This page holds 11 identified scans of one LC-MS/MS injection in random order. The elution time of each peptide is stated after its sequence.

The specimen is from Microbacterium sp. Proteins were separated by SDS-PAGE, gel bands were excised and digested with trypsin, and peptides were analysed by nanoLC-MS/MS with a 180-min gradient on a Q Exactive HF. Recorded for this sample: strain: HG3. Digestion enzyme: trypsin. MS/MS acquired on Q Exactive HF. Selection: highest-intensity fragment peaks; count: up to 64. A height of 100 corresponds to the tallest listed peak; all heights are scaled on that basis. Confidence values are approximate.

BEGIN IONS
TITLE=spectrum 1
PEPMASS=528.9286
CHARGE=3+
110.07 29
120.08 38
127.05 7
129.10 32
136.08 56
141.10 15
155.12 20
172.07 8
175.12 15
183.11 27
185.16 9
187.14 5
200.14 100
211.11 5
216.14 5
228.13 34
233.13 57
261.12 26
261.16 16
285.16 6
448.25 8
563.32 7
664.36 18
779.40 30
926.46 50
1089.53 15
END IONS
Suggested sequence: NLGNPYFDTSSKGGK (0.99)
Peaks accounted for:
| m/z | ion |
|---|---|
| 261.16 | y3 |
| 563.32 | y6 |
| 664.36 | y7 |
| 779.40 | y8 |
| 926.46 | y9 |
| 1089.53 | y10 |
| 228.13 | b2 |
| 285.16 | b3 |
| 129.10 | y1-H2O |
| 211.11 | b2-NH3 |
| 200.14 | a2 |
| 172.07 | int. GN |
| 216.14 | int. SK |
| 233.13 | int. PY-CO |
| 261.12 | int. PY |
| 120.08 | Imm-F |
| 136.08 | Imm-Y |
Recorded at 29.1 min

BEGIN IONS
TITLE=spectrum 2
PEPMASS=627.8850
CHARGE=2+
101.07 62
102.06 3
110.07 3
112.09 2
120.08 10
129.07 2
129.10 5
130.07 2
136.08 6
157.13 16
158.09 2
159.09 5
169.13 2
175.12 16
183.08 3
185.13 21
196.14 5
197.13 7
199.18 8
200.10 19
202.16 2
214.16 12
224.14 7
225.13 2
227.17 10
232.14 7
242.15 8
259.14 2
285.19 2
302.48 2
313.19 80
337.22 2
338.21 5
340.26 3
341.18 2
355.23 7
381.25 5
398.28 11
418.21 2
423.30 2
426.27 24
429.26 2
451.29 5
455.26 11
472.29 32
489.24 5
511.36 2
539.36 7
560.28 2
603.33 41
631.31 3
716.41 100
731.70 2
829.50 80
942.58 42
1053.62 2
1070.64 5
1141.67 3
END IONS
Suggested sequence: IAQLIIMPVTR (0.99)
Peaks accounted for:
| m/z | ion |
|---|---|
| 175.12 | y1 |
| 472.29 | y4 |
| 603.33 | y5 |
| 716.41 | y6 |
| 829.50 | y7 |
| 942.58 | y8 |
| 1070.64 | y9 |
| 1141.67 | y10 |
| 185.13 | b2 |
| 313.19 | b3 |
| 426.27 | b4 |
| 539.36 | b5 |
| 158.09 | y1-NH3 |
| 259.14 | y2-NH3 |
| 455.26 | y4-NH3 |
| 1053.62 | y9-NH3 |
| 157.13 | a2 |
| 285.19 | a3 |
| 398.28 | a4 |
| 511.36 | a5 |
| 169.13 | int. PV-CO |
| 197.13 | int. PV |
| 199.18 | int. LI-CO |
| 200.10 | int. AQ |
| 214.16 | int. QL-CO |
| 227.17 | int. LI |
| 242.15 | int. QL |
| 340.26 | int. LII |
| 355.23 | int. QLI |
| 101.07 | Imm-Q |
| 112.09 | Imm-R-NH3 |
Recorded at 75.3 min

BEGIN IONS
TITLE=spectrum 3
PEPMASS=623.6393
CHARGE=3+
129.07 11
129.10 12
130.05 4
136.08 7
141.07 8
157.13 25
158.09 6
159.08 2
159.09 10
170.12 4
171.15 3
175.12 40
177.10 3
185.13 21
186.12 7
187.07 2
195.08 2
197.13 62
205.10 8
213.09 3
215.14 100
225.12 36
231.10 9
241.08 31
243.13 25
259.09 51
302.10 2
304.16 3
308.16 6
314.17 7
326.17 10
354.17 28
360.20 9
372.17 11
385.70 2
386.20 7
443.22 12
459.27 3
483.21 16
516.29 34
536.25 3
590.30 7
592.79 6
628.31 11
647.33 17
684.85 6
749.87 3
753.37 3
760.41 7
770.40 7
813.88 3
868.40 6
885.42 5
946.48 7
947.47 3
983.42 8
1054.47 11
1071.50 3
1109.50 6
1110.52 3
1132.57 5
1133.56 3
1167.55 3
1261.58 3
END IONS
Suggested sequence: ELEELALADDYFRER (0.99)
Peaks accounted for:
| m/z | ion |
|---|---|
| 175.12 | y1 |
| 304.16 | y2 |
| 770.40 | y5 |
| 385.70 | y5++ |
| 885.42 | y6 |
| 443.22 | y6++ |
| 1071.50 | y8 |
| 536.25 | y8++ |
| 592.79 | y9++ |
| 628.31 | y10++ |
| 684.85 | y11++ |
| 813.88 | y13++ |
| 243.13 | b2 |
| 372.17 | b3 |
| 158.09 | y1-NH3 |
| 590.30 | y4-NH3 |
| 753.37 | y5-NH3 |
| 868.40 | y6-NH3 |
| 983.42 | y7-NH3 |
| 1054.47 | y8-NH3 |
| 1167.55 | y9-NH3 |
| 225.12 | b2-H2O |
| 354.17 | b3-H2O |
| 483.21 | b4-H2O |
| 215.14 | a2 |
| 157.13 | int. LA-CO |
| 159.08 | int. AD-CO |
| 185.13 | int. LA |
| 187.07 | int. AD |
| 231.10 | int. EE-CO |
| 241.08 | int. EE-H2O |
| 259.09 | int. EE |
| 302.10 | int. ADD |
| 314.17 | int. ELA |
| 136.08 | Imm-Y |
Further peaks fit a co-eluting peptide: FGFAGKEWGELMGVANR, 3+, precursor 623.64. Ions: b2 205.10, y3 360.20, y4 459.27, y5 516.29, y6 647.33, y7 760.41, y9 946.48, b10 1109.50
Recorded at 84.0 min

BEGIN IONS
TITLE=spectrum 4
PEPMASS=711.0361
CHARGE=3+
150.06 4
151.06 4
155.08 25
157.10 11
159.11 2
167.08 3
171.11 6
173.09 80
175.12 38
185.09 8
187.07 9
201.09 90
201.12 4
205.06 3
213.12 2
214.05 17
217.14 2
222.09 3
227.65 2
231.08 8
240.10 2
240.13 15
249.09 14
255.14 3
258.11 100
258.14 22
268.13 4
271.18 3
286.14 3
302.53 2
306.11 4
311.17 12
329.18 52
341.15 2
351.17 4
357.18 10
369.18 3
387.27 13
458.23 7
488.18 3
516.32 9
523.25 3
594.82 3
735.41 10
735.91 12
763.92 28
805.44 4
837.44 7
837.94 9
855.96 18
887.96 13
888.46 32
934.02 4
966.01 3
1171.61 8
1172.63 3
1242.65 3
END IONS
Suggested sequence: AEGVTM[Oxidation]GPLASTAQREEVLR (0.90)
Peaks accounted for:
| m/z | ion |
|---|---|
| 175.12 | y1 |
| 387.27 | y3 |
| 516.32 | y4 |
| 594.82 | y10++ |
| 735.41 | y13++ |
| 763.92 | y14++ |
| 837.44 | y15++ |
| 887.96 | y16++ |
| 966.01 | y18++ |
| 201.09 | b2 |
| 258.11 | b3 |
| 357.18 | b4 |
| 458.23 | b5 |
| 271.18 | y2-NH3 |
| 1171.61 | y10-NH3 |
| 1242.65 | y11-NH3 |
| 805.44 | y15-CH4SO++ |
| 855.96 | y16-CH4SO++ |
| 240.10 | b3-H2O |
| 173.09 | a2 |
| 329.18 | a4 |
| 155.08 | int. GP |
| 157.10 | int. GV |
| 187.07 | int. EG |
| 201.12 | int. VT |
| 205.06 | int. M[Oxidation]G |
| 231.08 | int. TM[Oxidation]-H2O |
| 240.13 | int. GVT-H2O |
| 249.09 | int. TM[Oxidation] |
| 258.14 | int. GVT |
| 268.13 | int. EGV-H2O |
| 286.14 | int. EGV |
| 306.11 | int. TM[Oxidation]G |
| 735.91 | y13++ isotope |
| 837.94 | y15++ isotope |
Recorded at 42.0 min

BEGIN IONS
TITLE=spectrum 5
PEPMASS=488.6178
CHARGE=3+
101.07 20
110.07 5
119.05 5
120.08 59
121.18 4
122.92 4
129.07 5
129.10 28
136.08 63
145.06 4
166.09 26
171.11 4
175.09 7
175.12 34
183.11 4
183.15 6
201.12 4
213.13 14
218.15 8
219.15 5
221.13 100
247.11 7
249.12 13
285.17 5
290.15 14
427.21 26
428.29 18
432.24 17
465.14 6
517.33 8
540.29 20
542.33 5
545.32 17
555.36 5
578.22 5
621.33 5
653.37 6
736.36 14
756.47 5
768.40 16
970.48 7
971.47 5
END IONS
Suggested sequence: RQFLYTLNPLAK (0.99)
Peaks accounted for:
| m/z | ion |
|---|---|
| 218.15 | y2 |
| 428.29 | y4 |
| 542.33 | y5 |
| 756.47 | y7 |
| 285.17 | b2 |
| 432.24 | b3 |
| 545.32 | b4 |
| 129.10 | y1-H2O |
| 201.12 | y2-NH3 |
| 517.33 | a4 |
| 101.07 | Imm-Q |
| 120.08 | Imm-F |
| 136.08 | Imm-Y |
Recorded at 62.0 min

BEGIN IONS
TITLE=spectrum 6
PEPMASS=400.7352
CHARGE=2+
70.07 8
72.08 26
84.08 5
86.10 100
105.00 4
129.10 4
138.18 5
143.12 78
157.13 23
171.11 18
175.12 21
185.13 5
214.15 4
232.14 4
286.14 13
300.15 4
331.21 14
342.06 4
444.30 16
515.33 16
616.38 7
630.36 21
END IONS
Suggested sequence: GLDALVGR (0.99)
Peaks accounted for:
| m/z | ion |
|---|---|
| 175.12 | y1 |
| 232.14 | y2 |
| 331.21 | y3 |
| 444.30 | y4 |
| 515.33 | y5 |
| 630.36 | y6 |
| 171.11 | b2 |
| 286.14 | b3 |
| 143.12 | a2 |
| 157.13 | int. AL-CO |
| 185.13 | int. AL |
| 72.08 | Imm-V |
| 86.10 | Imm-L/I |
Recorded at 45.5 min

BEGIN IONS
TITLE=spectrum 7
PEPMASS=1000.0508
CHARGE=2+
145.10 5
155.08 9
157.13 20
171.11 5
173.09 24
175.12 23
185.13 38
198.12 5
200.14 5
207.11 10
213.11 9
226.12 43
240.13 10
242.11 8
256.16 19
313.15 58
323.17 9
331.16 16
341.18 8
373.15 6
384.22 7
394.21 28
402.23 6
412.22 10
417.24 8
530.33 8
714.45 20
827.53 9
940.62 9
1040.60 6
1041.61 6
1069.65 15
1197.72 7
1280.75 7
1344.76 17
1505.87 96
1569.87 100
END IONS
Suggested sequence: ATASVPQM[Oxidation]QELIALLIER (0.99)
Peaks accounted for:
| m/z | ion |
|---|---|
| 175.12 | y1 |
| 417.24 | y3 |
| 530.33 | y4 |
| 714.45 | y6 |
| 827.53 | y7 |
| 940.62 | y8 |
| 1069.65 | y9 |
| 1197.72 | y10 |
| 1344.76 | y11 |
| 1569.87 | y13 |
| 173.09 | b2 |
| 331.16 | b4 |
| 1280.75 | y11-CH4SO |
| 1505.87 | y13-CH4SO |
| 155.08 | b2-H2O |
| 226.12 | b3-H2O |
| 313.15 | b4-H2O |
| 412.22 | b5-H2O |
| 145.10 | a2 |
| 157.13 | int. IA-CO |
| 185.13 | int. IA |
| 373.15 | int. PQM[Oxidation] |
Recorded at 106.2 min

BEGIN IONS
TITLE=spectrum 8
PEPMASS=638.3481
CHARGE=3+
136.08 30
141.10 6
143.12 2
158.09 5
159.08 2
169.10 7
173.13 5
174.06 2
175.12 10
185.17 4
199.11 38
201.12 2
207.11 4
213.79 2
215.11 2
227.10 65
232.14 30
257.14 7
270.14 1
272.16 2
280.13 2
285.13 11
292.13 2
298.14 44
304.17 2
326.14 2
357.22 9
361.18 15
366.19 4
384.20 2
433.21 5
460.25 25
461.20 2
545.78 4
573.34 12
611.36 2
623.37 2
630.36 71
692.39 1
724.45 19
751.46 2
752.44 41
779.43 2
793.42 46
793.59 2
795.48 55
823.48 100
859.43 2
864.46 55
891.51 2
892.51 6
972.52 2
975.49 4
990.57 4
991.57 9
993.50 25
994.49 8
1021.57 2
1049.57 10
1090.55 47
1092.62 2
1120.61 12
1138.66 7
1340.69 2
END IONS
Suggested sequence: SIRPAGGLAPEAYGLVEGR (0.99)
Peaks accounted for:
| m/z | ion |
|---|---|
| 175.12 | y1 |
| 232.14 | y2 |
| 361.18 | y3 |
| 460.25 | y4 |
| 573.34 | y5 |
| 630.36 | y6 |
| 793.42 | y7 |
| 864.46 | y8 |
| 993.50 | y9 |
| 1090.55 | y10 |
| 545.78 | y10++ |
| 201.12 | b2 |
| 357.22 | b3 |
| 752.44 | b8 |
| 823.48 | b9 |
| 1049.57 | b11 |
| 1120.61 | b12 |
| 1340.69 | b14 |
| 158.09 | y1-NH3 |
| 215.11 | y2-NH3 |
| 975.49 | y9-H2O |
| 173.13 | a2 |
| 724.45 | a8 |
| 795.48 | a9 |
| 1021.57 | a11 |
| 1092.62 | a12 |
| 141.10 | int. PA-CO |
| 169.10 | int. PA |
| 199.11 | int. PE-CO |
| 227.10 | int. PE |
| 280.13 | int. APE-H2O |
| 292.13 | int. AYG |
| 298.14 | int. APE |
| 461.20 | int. PEAY |
| 136.08 | Imm-Y |
Recorded at 58.3 min

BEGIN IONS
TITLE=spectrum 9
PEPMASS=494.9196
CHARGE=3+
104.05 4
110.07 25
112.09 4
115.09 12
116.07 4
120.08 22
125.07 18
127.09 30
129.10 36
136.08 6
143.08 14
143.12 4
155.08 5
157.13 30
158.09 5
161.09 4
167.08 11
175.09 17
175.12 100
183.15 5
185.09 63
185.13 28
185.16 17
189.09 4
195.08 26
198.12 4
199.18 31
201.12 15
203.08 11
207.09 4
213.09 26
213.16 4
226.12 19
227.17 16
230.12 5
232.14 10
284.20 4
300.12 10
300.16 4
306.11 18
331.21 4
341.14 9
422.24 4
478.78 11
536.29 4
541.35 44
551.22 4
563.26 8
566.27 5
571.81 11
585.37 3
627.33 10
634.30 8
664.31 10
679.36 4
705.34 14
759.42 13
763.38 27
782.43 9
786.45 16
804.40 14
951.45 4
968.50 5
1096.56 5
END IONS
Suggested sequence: DPQADLFLHRDR (0.99)
Peaks accounted for:
| m/z | ion |
|---|---|
| 175.12 | y1 |
| 422.24 | y6++ |
| 478.78 | y7++ |
| 536.29 | y8++ |
| 571.81 | y9++ |
| 213.09 | b2 |
| 341.14 | b3 |
| 158.09 | y1-NH3 |
| 566.27 | y4-NH3 |
| 679.36 | y5-NH3 |
| 627.33 | y10-NH3++ |
| 195.08 | b2-H2O |
| 185.09 | a2 |
| 300.16 | int. ADL |
| 110.07 | Imm-H |
| 112.09 | Imm-R-NH3 |
| 120.08 | Imm-F |
Recorded at 33.7 min

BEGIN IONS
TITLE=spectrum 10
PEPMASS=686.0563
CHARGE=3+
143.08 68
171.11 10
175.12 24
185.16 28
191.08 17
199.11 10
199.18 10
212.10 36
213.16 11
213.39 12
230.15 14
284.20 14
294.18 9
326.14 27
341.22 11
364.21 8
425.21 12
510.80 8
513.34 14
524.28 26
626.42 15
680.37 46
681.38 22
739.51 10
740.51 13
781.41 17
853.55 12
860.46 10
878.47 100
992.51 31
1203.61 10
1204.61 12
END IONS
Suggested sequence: TKALVIINPNNPTGVVYSR (0.99)
Peaks accounted for:
| m/z | ion |
|---|---|
| 175.12 | y1 |
| 425.21 | y3 |
| 524.28 | y4 |
| 680.37 | y6 |
| 781.41 | y7 |
| 878.47 | y8 |
| 992.51 | y9 |
| 1203.61 | y11 |
| 230.15 | b2 |
| 513.34 | b5 |
| 626.42 | b6 |
| 739.51 | b7 |
| 853.55 | b8 |
| 860.46 | y8-H2O |
| 171.11 | int. PT-CO |
| 185.16 | int. LV-CO |
| 199.11 | int. PT |
| 212.10 | int. NP |
| 213.16 | int. LV |
| 284.20 | int. ALV |
| 326.14 | int. NPN |
| 341.22 | int. IIN |
| 1204.61 | y11 isotope |
Recorded at 58.0 min

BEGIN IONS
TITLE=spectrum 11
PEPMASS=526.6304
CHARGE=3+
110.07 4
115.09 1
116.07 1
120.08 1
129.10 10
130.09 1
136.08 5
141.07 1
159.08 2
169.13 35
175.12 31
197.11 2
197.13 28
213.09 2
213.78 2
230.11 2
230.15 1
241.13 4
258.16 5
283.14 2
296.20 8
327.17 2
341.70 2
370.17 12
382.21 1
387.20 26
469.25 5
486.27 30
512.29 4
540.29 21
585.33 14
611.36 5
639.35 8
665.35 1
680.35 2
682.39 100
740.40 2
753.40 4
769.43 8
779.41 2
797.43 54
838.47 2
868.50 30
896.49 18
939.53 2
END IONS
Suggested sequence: TRPNAVTGVPVVPDR (0.99)
Peaks accounted for:
| m/z | ion |
|---|---|
| 175.12 | y1 |
| 387.20 | y3 |
| 486.27 | y4 |
| 585.33 | y5 |
| 682.39 | y6 |
| 341.70 | y6++ |
| 838.47 | y8 |
| 939.53 | y9 |
| 258.16 | b2 |
| 540.29 | b5 |
| 639.35 | b6 |
| 740.40 | b7 |
| 797.43 | b8 |
| 896.49 | b9 |
| 370.17 | y3-NH3 |
| 241.13 | b2-NH3 |
| 779.41 | b8-H2O |
| 512.29 | a5 |
| 611.36 | a6 |
| 769.43 | a8 |
| 868.50 | a9 |
| 141.07 | int. TG-H2O |
| 159.08 | int. TG |
| 169.13 | int. VP-CO |
| 197.13 | int. VP |
| 213.09 | int. PD |
| 283.14 | int. PNA |
| 296.20 | int. VPV |
Recorded at 30.0 min